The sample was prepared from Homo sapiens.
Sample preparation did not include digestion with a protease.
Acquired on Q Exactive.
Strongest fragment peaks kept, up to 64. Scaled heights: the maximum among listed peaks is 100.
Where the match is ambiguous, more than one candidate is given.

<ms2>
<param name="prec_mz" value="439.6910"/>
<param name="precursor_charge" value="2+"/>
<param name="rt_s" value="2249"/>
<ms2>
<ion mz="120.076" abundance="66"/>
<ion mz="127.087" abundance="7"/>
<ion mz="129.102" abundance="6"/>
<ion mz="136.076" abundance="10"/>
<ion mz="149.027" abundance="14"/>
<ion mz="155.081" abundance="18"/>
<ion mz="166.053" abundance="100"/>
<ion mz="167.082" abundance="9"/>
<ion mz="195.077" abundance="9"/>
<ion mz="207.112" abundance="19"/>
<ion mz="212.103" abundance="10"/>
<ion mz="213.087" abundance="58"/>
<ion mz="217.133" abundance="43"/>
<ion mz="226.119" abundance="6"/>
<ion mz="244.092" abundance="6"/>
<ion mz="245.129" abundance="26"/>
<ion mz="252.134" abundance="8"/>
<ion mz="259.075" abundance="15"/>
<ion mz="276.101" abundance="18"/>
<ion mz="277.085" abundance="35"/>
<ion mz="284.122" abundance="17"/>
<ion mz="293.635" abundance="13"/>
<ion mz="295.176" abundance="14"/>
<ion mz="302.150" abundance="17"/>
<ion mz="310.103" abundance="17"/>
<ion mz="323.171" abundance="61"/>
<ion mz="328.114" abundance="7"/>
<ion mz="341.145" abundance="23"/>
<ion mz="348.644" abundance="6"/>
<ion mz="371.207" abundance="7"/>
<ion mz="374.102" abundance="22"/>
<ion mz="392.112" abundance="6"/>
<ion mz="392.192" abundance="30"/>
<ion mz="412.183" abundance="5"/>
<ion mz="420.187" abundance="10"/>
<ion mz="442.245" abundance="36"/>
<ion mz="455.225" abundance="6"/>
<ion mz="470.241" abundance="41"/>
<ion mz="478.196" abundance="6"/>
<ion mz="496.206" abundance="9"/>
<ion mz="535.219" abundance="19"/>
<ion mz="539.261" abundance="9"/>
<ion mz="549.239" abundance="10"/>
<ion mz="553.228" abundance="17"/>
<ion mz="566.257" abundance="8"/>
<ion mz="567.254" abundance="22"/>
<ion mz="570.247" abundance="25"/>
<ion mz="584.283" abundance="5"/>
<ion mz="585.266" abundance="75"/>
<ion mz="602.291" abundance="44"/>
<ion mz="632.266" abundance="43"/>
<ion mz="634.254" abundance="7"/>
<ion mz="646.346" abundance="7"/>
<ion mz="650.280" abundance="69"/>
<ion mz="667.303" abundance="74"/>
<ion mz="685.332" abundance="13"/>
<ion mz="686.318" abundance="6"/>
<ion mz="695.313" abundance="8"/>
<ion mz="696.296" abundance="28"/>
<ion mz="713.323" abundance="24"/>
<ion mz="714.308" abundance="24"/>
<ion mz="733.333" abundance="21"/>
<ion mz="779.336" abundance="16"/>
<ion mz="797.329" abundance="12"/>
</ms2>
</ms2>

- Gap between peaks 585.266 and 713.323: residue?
  With a residue mass of 128.059, glutamine (Q) matches the gap of 128.057.

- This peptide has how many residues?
  Length: 8 residues.

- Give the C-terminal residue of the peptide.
  Methionine, i.e. M.

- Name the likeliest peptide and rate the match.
  FPGPADQM(ox) (95%); or PFGPADQM(ox) (5%)
The order of two neighbouring residues is in doubt.

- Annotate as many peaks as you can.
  {"y1+": 166.05, "a2+": 217.13, "int GPA": 226.12, "b2+": 245.13, "int PGP": 252.13, "y2-H2O+": 276.10, "y2-NH3+": 277.09, "int PAD": 284.12, "b3+": 302.15, "int PGPA": 323.17, "int GPAD": 341.15, "y3-NH3+": 392.11, "int PADQ": 412.18, "a5+": 442.25, "b5+": 470.24, "int PGPADQ": 566.26, "b6-H2O+": 567.25, "b6+": 585.27, "y6+": 634.25, "y7-CH4SO+": 667.30, "a7+": 685.33, "b7-H2O+": 695.31, "b7-NH3+": 696.30, "b7+": 713.32}

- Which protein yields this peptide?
  Centrosome-associated protein ALMS1 (ALMS1, Q8TCU4), residues 1079 to 1086.

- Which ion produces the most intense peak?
  m/z 166.053 is assigned as y1+, that is, the last residue (M), charge 1+.